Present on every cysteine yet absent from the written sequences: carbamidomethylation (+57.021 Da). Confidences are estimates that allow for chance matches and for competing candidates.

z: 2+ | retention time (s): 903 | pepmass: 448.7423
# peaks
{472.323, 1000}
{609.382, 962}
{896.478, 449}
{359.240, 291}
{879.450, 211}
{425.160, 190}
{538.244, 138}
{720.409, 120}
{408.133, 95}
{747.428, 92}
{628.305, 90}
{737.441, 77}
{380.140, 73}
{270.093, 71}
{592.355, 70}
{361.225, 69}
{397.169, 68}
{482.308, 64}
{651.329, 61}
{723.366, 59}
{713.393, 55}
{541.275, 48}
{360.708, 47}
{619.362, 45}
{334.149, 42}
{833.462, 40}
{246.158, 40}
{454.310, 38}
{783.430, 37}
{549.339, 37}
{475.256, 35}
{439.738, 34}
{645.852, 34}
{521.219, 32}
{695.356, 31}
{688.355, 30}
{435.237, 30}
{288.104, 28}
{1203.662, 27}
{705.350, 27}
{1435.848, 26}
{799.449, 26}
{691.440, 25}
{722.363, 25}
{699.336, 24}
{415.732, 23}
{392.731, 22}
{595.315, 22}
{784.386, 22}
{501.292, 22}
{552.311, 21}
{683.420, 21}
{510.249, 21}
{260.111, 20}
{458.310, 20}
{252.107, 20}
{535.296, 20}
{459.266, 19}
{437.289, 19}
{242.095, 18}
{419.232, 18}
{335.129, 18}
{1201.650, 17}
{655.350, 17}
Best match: (fo)-MQHLIAR
Probability correct: 70%
Next best: other - 30%
Precursor neutral mass: 895.470 Da
Fragment ions: 246.158 = y2 | 359.240 = y3 | 472.323 = y4 | 609.382 = y5 | 737.441 = y6 | 288.104 = b2 | 425.160 = b3 | 538.244 = b4 | 651.329 = b5 | 722.363 = b6 | 454.310 = y4-H2O | 592.355 = y5-NH3 | 720.409 = y6-NH3 | 360.708 = y6-NH3(2+) | 270.093 = b2-H2O | 408.133 = b3-NH3 | 521.219 = b4-NH3 | 397.169 = a3 | 510.249 = a4 | 439.738 = p-H2O(2+) | 896.478 = p

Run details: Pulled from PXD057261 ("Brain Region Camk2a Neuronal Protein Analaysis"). Species of origin: Mus musculus. Brain tissue sonicated in urea/SDS lysis buffer, lipid and nucleic acid removal, pre-clearing, enrichment of azide-labelled proteins on DBCO agarose beads, digestion, desalting; nanoElute C18 25 cm, 32 min gradient, timsTOF Pro DDA-PASEF. Sample conditions: extract: BONCAT-labelled protein enrichment (DBCO beads). Cleaved with trypsin. Spectra from timsTOF Pro.